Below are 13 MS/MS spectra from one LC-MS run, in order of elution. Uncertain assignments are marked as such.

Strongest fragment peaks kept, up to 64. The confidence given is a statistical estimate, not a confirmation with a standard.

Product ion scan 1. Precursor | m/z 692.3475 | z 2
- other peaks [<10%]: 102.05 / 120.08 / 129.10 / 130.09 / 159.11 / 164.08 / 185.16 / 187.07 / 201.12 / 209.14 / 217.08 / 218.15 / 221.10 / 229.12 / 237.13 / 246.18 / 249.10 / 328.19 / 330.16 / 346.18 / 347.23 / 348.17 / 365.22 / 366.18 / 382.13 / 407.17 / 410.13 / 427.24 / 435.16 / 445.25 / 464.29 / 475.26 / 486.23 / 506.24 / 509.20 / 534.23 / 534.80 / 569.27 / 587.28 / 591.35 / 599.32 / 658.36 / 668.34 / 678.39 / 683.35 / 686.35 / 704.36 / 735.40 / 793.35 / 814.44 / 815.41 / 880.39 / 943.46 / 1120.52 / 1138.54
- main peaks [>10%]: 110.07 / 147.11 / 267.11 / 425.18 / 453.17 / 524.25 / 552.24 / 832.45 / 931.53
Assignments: y1 +K at 147.11; y2 +V at 246.18; y3 +T at 347.23; y5 +PF at 591.35; y6 +S at 678.39; y7 +G at 735.40; y8 +P at 832.45; y9 +V at 931.53; y10^2 +H at 534.80; y11^2 +E at 599.32; b2 +AD at 187.07; b4 +EH at 453.17; b5 +V at 552.24; b8 +PGS at 793.35; y1-H2O at 129.10; y1-NH3 at 130.09; y8-H2O at 814.44; b4-H2O at 435.16; b5-H2O at 534.23; a4 at 425.18; a5 at 524.25; parent-H2O^2 at 683.35; int(TV) at 201.12; int(HV-CO) at 209.14; int(HV) at 237.13; int(EH-H2O) at 249.10; int(EH) at 267.11; int(PFT) at 346.18; int(EHV-H2O) at 348.17; int(EHV) at 366.18; int(DEH) at 382.13; int(PFTV) at 445.25; int(PGSPF) at 486.23; int(PGSPFT) at 587.28; Imm-E at 102.05; Imm-H at 110.07; Imm-F at 120.08
Proposed peptide: ADEHVPGSPFTVK
Probability correct: 99%
Mods: none | Molecular formula: C62H94N16O20 | Backbone bonds with an ion: 10 of 12 | Order not shown by the fragments: A1-D2, P9-F10

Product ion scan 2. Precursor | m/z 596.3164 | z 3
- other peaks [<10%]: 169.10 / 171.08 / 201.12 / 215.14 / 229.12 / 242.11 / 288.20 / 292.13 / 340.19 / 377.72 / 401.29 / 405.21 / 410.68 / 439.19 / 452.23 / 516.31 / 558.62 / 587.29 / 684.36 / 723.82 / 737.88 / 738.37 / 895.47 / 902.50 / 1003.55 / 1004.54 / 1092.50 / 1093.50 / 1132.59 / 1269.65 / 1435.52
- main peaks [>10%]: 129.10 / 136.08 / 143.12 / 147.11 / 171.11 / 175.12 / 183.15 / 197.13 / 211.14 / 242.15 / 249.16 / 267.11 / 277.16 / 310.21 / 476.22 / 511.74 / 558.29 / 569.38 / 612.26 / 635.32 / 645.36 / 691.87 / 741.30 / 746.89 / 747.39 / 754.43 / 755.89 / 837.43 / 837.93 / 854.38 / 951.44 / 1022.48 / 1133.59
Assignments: y1 +R at 175.12; y2 +I at 288.20; y3 +L at 401.29; y4 +D at 516.31; y5 +E at 645.36; y7 +EK at 902.50; y8 +T at 1003.55; y9 +E at 1132.59; y10 +H at 1269.65; y10^2 at 635.32; y11^2 +L at 691.87; y12^2 +Q at 755.89; y13^2 +Y at 837.43; y13^3 at 558.62; b2 +LY at 277.16; b3 +Q at 405.21; y12-H2O^2 at 746.89; y12-NH3^2 at 747.39; a2 at 249.16; Imm-Y at 136.08; y13^2 M+1 at 837.93; y9 M+1 at 1133.59
Proposed peptide: LYQLHETEKEDLIR
Probability correct: 99%
Mods: none | Molecular formula: C79H127N21O26 | Backbone bonds with an ion: 12 of 13 | Order not shown by the fragments: E8-K9
Probable second peptide in the scan: GLAPIEC[Carbamidomethyl]YNR, charge 2, m/z 596.79; its peaks: b2 at 171.11; b3 at 242.15; y3 at 452.23; y4 at 612.26; y5 at 741.30; y6 at 854.38; y7 at 951.44

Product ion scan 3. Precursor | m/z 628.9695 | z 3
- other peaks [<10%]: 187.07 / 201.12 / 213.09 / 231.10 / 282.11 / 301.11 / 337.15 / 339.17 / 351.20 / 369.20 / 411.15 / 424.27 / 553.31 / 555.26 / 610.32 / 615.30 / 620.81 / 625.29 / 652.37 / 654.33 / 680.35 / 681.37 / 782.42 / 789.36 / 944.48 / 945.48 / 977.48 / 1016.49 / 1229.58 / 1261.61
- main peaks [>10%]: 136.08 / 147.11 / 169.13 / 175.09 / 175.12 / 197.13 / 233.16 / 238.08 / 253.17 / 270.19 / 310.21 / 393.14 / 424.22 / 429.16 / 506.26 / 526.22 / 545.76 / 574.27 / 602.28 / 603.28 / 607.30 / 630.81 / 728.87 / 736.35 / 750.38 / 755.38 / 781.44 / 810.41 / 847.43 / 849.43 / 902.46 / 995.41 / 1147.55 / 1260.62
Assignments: y1 +R at 175.12; y3 +GH at 369.20; y4 +H at 506.26; y6 +PF at 750.38; y7 +P at 847.43; y7^2 at 424.22; y10^2 +GGE at 545.76; y11^2 +G at 574.27; y12 +L at 1260.62; y12^2 at 630.81; y13^2 +V at 680.35; y14^2 +P at 728.87; b4 at 429.16; b5 +P at 526.22; b6 +V at 625.29; b3-H2O at 282.11; b4-H2O at 411.15; int(PV-CO) at 169.13; int(GE) at 187.07; int(PV) at 197.13; int(TE-H2O) at 213.09; int(TE) at 231.10; int(GGGE) at 301.11; int(PVL) at 310.21
Proposed peptide: [Gln->pyro-Glu]-QSTEPVLGGGEPPFHGHR
Probability correct: 99%
Mods: cyclisation to pyroglutamate on the N-terminus | Molecular formula: C83H121N25O26 | Backbone bonds with an ion: 10 of 17 | Order not shown by the fragments: Q1-E4, G9-E11, P13-F14, G16-H17

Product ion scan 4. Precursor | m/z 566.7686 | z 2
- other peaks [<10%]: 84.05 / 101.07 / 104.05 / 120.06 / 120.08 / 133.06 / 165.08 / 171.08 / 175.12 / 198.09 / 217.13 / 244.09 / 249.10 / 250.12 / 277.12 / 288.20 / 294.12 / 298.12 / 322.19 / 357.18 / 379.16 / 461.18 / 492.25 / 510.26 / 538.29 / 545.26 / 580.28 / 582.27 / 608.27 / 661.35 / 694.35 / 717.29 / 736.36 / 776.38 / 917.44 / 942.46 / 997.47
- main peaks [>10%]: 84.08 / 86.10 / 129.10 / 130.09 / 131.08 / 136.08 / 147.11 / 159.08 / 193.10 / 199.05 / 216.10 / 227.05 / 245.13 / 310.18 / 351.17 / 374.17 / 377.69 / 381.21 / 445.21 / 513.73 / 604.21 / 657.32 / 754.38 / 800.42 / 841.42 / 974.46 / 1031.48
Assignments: y1 +K at 147.11; y2 +Y at 310.18; y3 +A at 381.21; y4 +E at 510.26; y5 +F at 657.32; y6 +P at 754.38; y6^2 at 377.69; y7 +Y at 917.44; y8 +G at 974.46; y9 +G at 1031.48; b2 +TG at 159.08; b3 +G at 216.10; b4 +Y at 379.16; y1-H2O at 129.10; y1-NH3 at 130.09; y4-H2O at 492.25; y6-H2O at 736.36; b3-H2O at 198.09; a2 at 131.08; a4 at 351.17; int(PF-CO) at 217.13; int(PF) at 245.13; int(FE) at 277.12; int(PFE) at 374.17; int(PFEA) at 445.21; int(PFEAY) at 608.27; Imm-E-H2O at 84.05; Imm-K-NH3 at 84.08; Imm-F at 120.08; Imm-Y at 136.08
Proposed peptide: TGGYPFEAYK
Probability correct: 99%
Mods: none | Molecular formula: C54H73N11O16 | Backbone bonds with an ion: 9 of 9 | Order not shown by the fragments: none

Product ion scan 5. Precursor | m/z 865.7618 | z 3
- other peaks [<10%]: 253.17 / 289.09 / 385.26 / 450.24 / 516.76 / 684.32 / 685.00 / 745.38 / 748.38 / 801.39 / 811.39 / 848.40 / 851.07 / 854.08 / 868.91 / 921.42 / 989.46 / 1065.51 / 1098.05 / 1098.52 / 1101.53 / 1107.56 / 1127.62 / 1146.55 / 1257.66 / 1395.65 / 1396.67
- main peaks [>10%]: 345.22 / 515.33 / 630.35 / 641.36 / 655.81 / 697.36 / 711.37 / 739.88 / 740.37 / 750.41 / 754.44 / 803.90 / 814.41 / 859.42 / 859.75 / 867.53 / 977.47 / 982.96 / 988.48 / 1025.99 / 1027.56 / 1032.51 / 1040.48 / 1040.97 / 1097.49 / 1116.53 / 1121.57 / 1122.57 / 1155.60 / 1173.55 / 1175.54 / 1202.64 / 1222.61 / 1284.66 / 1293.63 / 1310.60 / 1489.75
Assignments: y4 at 515.33; y5 +D at 630.35; y6 +D at 745.38; y7 +N at 859.42; y8 +E at 988.48; y9 +Q at 1116.53; y10 +G at 1173.55; y11 +H at 1310.60; y11^2 at 655.81; y16^2 at 977.47; y18^2 +IE at 1098.52; b5 at 641.36; b6 +L at 754.44; b7 +L at 867.53; b8 +C[Carbamidomethyl] at 1027.56; b9 +Q at 1155.60; b10 +E at 1284.66; b11^2 +H at 711.37; b12^2 +G at 739.88; b13^2 +Q at 803.90; b16^2 +END at 982.96; b17^2 +D at 1040.48; b19^2 +LV at 1146.55; b2-NH3 at 253.17; parent-NH3^3 at 859.75; int(C[Carbamidomethyl]Q) at 289.09
Proposed peptide: LREIELLC[Carbamidomethyl]QEHGQENDDLVQR with an M+1 precursor
Probability correct: 90%
Mods: carbamidomethylation on C8 | Molecular formula: C107H176N34O39S | Backbone bonds with an ion: 15 of 20 | Order not shown by the fragments: L1-E3, I4-E5, L18-V19, Q20-R21

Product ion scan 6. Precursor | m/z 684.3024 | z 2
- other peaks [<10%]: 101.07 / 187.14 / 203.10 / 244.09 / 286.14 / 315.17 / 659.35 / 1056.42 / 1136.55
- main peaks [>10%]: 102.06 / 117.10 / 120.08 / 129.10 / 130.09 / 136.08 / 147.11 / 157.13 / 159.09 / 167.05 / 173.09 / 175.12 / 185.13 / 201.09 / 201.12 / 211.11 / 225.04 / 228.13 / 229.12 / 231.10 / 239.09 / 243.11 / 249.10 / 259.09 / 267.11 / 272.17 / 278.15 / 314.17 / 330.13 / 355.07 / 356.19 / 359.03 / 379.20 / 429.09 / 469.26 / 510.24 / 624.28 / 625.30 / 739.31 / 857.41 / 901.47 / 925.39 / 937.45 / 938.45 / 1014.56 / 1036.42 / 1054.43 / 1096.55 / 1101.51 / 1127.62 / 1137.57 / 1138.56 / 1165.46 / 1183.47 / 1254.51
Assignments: y1 +K at 147.11; y2 +M at 278.15; y3 +T at 379.20; y4 +M at 510.24; y5 +N at 624.28; y6 +D at 739.31; y7 +W at 925.39; y8 +E at 1054.43; y9 +E at 1183.47; y10 +A at 1254.51; b2 +LA at 185.13; b3 +E at 314.17; y1-H2O at 129.10; y1-NH3 at 130.09; y8-H2O at 1036.42; y9-H2O at 1165.46; a2 at 157.13; int(AE-CO) at 173.09; int(AE) at 201.09; int(EE-CO) at 231.10; int(EE) at 259.09; int(AEE) at 330.13; Imm-E at 102.06; Imm-W at 159.09
Proposed peptide: LAEEWDNMTMK
Probability correct: 99%
Mods: none | Molecular formula: C58H90N14O20S2 | Backbone bonds with an ion: 10 of 10 | Order not shown by the fragments: none

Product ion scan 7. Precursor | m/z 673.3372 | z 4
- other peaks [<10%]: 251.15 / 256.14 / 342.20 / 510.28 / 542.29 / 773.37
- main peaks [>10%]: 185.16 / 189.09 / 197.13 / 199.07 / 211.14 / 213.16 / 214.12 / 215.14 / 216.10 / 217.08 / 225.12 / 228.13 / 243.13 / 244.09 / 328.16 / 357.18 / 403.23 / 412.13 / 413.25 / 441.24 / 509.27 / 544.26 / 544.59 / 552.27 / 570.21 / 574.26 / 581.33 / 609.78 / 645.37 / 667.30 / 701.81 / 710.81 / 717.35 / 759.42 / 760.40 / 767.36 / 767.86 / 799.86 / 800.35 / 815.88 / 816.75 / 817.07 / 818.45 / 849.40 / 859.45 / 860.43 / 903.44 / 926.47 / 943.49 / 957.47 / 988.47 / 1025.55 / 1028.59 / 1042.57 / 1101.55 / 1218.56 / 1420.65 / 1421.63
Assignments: y3 +VER at 403.23; y5 +NK at 645.37; y6 +D at 760.40; y9^2 +EDV at 552.27; y10 +D at 1218.56; y10^2 at 609.78; y11^2 +N[Deamidated] at 667.30; y12 +S at 1420.65; y12^2 at 710.81; y13^2 +I at 767.36; y14^2 +P at 815.88; y14^3 at 544.26; y17^2 +PSV at 957.47; b2 +EI at 243.13; y12-H2O^2 at 701.81; b2-H2O at 225.12; b5-H2O at 509.27; b7-H2O at 759.42; b9-H2O at 943.49; b10-H2O at 1042.57; a2 at 215.14; y14^3 M+1 at 544.59; y13^2 M+1 at 767.86
Proposed peptide: EIGNLLHPSVPISN[Deamidated]DEDVDNKVER
Probability correct: 90%
Mods: deamidation on N14 | Molecular formula: C114H184N32O43 | Backbone bonds with an ion: 11 of 23 | Order not shown by the fragments: E1-I2, G3-H7, P8-V10, E16-V18, N20-K21, V22-R24

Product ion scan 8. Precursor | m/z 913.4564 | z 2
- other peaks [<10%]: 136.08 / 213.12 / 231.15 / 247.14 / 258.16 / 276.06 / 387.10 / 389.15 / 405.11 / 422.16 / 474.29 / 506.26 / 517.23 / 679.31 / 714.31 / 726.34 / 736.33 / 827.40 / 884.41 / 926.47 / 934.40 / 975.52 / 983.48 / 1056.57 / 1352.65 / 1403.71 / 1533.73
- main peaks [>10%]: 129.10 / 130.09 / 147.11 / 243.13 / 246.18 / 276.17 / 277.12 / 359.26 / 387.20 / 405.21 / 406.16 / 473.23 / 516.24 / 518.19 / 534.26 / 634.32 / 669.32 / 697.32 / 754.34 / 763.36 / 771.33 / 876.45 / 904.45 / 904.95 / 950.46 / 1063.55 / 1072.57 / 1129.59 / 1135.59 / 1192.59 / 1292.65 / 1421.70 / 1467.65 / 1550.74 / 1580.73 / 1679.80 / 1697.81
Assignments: y1 +K at 147.11; y2 +V at 246.18; y3 +I at 359.26; y4 +D at 474.29; y5 +C[Carbamidomethyl] at 634.32; y6 +E at 763.36; y7 +I at 876.45; y8 +V at 975.52; y9 +P at 1072.57; y10 +G at 1129.59; y11 +Y at 1292.65; y12 +E at 1421.70; y13 +E at 1550.74; y14 +F at 1697.81; b2 +KF at 276.17; b3 +E at 405.21; b4 +E at 534.26; b5 +Y at 697.32; b6 +G at 754.34; b8 +PV at 950.46; b9 +I at 1063.55; b10 +E at 1192.59; b12 +C[Carbamidomethyl]D at 1467.65; b13 +I at 1580.73; b14 +V at 1679.80; y1-H2O at 129.10; y1-NH3 at 130.09; b2-H2O at 258.16; b3-H2O at 387.20; b4-H2O at 516.24; b5-H2O at 679.31; b6-H2O at 736.33; a4 at 506.26; a5 at 669.32; a6 at 726.34; parent-H2O^2 at 904.45; parent-NH3^2 at 904.95; int(IE) at 243.13; int(C[Carbamidomethyl]D) at 276.06; int(FE) at 277.12; int(EC[Carbamidomethyl]D-H2O) at 387.10; int(C[Carbamidomethyl]DI) at 389.15; int(EC[Carbamidomethyl]D) at 405.11; int(FEE) at 406.16; int(EEY) at 422.16; int(IEC[Carbamidomethyl]D) at 518.19; int(PVIEC[Carbamidomethyl]D) at 714.31; Imm-Y at 136.08
Proposed peptide: KFEEYGPVIEC[Carbamidomethyl]DIVK
Probability correct: 99%
Mods: carbamidomethylation on C11 | Molecular formula: C83H128N18O26S | Backbone bonds with an ion: 14 of 14 | Order not shown by the fragments: none

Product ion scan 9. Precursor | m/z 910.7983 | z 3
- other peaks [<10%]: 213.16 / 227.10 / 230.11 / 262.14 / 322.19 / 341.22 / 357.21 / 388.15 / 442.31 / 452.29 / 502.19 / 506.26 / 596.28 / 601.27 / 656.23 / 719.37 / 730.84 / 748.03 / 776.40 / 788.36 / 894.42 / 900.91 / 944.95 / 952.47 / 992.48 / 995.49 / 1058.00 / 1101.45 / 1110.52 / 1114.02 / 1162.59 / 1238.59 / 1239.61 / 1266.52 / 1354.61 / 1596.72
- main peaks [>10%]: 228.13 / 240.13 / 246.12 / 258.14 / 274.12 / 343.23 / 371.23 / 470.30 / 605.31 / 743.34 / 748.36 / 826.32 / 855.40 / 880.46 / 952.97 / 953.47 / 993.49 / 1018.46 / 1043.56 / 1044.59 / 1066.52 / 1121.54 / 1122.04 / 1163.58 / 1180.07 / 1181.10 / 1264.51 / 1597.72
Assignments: y2 +FR at 322.19; y5 +GPE at 605.31; y7 +FK at 880.46; y8 +D at 995.49; y9 +D at 1110.52; y10 +K at 1238.59; y13 +NED at 1596.72; y14^2 +L at 855.40; y16^2 +PV at 953.47; y18^2 +PE at 1066.52; y20^2 +VQ at 1180.07; b3 +GTV at 258.14; b4 +I at 371.23; b5 +V at 470.30; y16-NH3^2 at 944.95; y18-NH3^2 at 1058.00; y19-H2O^2 at 1121.54; y19-NH3^2 at 1122.04; b3-H2O at 240.13; b5-H2O at 452.29; a4 at 343.23; int(VI) at 213.16; int(PE) at 227.10; int(VQ) at 228.13; int(IVQ) at 341.22; y10 M+1 at 1239.61; y13 M+1 at 1597.72
Proposed peptide: GTVIVQPEPVLNEDKDDFKGPEFR with an M+1 precursor
Probability correct: 90%
Mods: none | Molecular formula: C122H189N31O40 | Backbone bonds with an ion: 13 of 23 | Order not shown by the fragments: G1-V3, P7-E8, P9-V10, N12-D14, F18-K19, G20-E22, F23-R24

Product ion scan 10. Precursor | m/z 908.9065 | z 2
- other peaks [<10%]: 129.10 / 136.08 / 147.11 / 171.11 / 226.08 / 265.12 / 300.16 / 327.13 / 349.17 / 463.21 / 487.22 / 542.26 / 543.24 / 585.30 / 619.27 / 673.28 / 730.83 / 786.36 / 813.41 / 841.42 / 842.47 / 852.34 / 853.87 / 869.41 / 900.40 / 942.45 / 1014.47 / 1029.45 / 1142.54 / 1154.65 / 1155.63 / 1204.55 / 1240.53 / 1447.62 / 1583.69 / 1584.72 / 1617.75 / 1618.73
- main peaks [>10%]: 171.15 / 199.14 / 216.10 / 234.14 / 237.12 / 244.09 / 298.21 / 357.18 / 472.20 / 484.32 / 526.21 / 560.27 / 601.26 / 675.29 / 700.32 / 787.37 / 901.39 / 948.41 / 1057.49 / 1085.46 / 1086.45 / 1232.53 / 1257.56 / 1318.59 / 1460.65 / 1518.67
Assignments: y1 +K at 147.11; y2 +S at 234.14; y3 +D at 349.17; y4 +N at 463.21; y5 +P at 560.27; y6 +D at 675.29; y8 +C[Carbamidomethyl]I at 948.41; y9 +H at 1085.46; y9^2 at 543.24; y10 +F at 1232.53; y12 +DL at 1460.65; y12^2 at 730.83; y13^2 +I at 787.37; b2 +NE at 244.09; b3 +I at 357.18; b4 +D at 472.20; b5 +L at 585.30; b7 +FH at 869.41; b8 +C[Carbamidomethyl] at 1029.45; b9 +I at 1142.54; b10 +D at 1257.56; b13 +PND at 1583.69; y1-H2O at 129.10; y5-H2O at 542.26; b2-H2O at 226.08; b10-NH3 at 1240.53; a2 at 216.10; a7 at 841.42; parent-NH3^2 at 900.40; int(DPN) at 327.13; int(HC[Carbamidomethyl]ID) at 526.21
Proposed peptide: NEIDLFHC[Carbamidomethyl]IDPNDSK
Probability correct: 90%
Mods: carbamidomethylation on C8 | Molecular formula: C77H117N21O28S | Backbone bonds with an ion: 13 of 14 | Order not shown by the fragments: N1-E2

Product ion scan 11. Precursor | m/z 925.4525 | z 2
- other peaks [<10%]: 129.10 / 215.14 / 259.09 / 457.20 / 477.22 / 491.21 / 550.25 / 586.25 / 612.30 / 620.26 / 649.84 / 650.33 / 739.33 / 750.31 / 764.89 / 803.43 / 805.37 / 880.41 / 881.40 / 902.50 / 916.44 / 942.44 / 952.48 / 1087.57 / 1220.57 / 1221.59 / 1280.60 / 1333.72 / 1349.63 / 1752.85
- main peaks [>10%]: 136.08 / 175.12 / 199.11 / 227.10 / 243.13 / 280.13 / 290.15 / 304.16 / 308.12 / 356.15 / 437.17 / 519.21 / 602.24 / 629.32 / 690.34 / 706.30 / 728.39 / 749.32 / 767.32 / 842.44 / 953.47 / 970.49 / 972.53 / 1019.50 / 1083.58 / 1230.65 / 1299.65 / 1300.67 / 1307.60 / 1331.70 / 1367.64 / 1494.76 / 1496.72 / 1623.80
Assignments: y1 +R at 175.12; y2 +D at 290.15; y5 +PLE at 629.32; y6 +V at 728.39; y7 +N at 842.44; y8 +Q at 970.49; y9 +I at 1083.58; y10 +F at 1230.65; y11 +T at 1331.70; y12 +Y at 1494.76; y13 +E at 1623.80; y14 +E at 1752.85; b2 +PE at 227.10; b3 +E at 356.15; b4 +Y at 519.21; b5 +T at 620.26; b6 +F at 767.32; b7 +I at 880.41; y5-NH3 at 612.30; y8-H2O at 952.48; y8-NH3 at 953.47; b5-H2O at 602.24; b6-H2O at 749.32; a2 at 199.11; a4 at 491.21; a6 at 739.33; parent-H2O^2 at 916.44; int(LE-CO) at 215.14; int(LE) at 243.13; int(EE) at 259.09; Imm-Y at 136.08
Proposed peptide: PEEYTFIQNVPLEDR
Probability correct: 99%
Mods: none | Molecular formula: C83H124N20O28 | Backbone bonds with an ion: 12 of 14 | Order not shown by the fragments: P11-E13

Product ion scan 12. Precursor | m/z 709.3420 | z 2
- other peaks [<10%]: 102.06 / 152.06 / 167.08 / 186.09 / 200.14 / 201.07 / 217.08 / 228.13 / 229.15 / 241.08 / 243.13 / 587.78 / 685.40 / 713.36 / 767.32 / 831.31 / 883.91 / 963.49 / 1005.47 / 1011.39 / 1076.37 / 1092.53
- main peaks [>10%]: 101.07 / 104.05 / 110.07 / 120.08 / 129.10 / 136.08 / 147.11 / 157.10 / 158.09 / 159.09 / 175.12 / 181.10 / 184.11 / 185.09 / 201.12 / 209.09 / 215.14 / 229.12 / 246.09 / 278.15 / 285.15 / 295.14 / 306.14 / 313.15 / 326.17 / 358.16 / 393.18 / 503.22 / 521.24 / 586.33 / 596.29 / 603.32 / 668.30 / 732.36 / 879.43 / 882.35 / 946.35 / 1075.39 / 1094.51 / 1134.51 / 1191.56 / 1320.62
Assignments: y1 +K at 147.11; y2 +M at 278.15; y3 +D at 393.18; y5 +PL at 603.32; y6 +E at 732.36; y7 +F at 879.43; y9 +SQ at 1094.51; y10^2 +P at 596.29; y1-H2O at 129.10; y10-NH3^2 at 587.78; b2-H2O at 209.09; b3-H2O at 306.14; b5-H2O at 521.24; a1 at 102.06; int(PS-CO) at 157.10; int(PS-H2O) at 167.08; int(PS) at 185.09; int(LD-CO) at 201.12; int(LD) at 229.12; int(PSQ-H2O) at 295.14; int(PSQ) at 313.15; int(PLD) at 326.17; Imm-Q at 101.07; Imm-M at 104.05; Imm-F at 120.08
Proposed peptide: Q[Deamidated]PPSQFEPLDMK
Probability correct: 55%
Competing matches: QPPSQFEPLDMK with an M+1 precursor 35%

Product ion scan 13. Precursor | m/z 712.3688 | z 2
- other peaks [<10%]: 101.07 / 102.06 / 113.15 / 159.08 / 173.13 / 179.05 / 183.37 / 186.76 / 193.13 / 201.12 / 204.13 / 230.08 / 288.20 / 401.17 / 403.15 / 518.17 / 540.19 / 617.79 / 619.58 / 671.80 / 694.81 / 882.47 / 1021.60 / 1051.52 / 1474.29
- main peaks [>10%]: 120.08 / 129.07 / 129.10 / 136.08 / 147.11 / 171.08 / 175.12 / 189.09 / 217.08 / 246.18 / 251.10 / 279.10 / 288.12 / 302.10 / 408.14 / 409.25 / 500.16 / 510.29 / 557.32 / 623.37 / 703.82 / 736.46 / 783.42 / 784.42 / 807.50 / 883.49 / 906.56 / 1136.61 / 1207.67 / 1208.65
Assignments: y1 +K at 147.11; y2 +V at 246.18; y3 +Y at 409.25; y4 +T at 510.29; y5 +L at 623.37; y6 +I at 736.46; y7 +A at 807.50; y8 +V at 906.56; y9 +D at 1021.60; y10 +D at 1136.61; y11 +A at 1207.67; b2 +TD at 217.08; b3 +A at 288.12; b4 +D at 403.15; b5 +D at 518.17; y1-H2O at 129.10; b5-H2O at 500.16; a2 at 189.09; int(DAD) at 302.10; int(ADDV) at 401.17; Imm-Y at 136.08
Proposed peptide: TDADDVAILTYVK
Probability correct: 99%
Mods: none | Molecular formula: C63H102N14O23 | Backbone bonds with an ion: 11 of 12 | Order not shown by the fragments: T1-D2

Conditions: The sample under study is from Homo sapiens. Conditions of this sample: run type: fraction series; strain: Hep3B; material: cells; health: hepatocellular carcinoma; method: Q Exactive, data-dependent LC-MS/MS; fraction: fraction 1. The fragments were produced by HCD.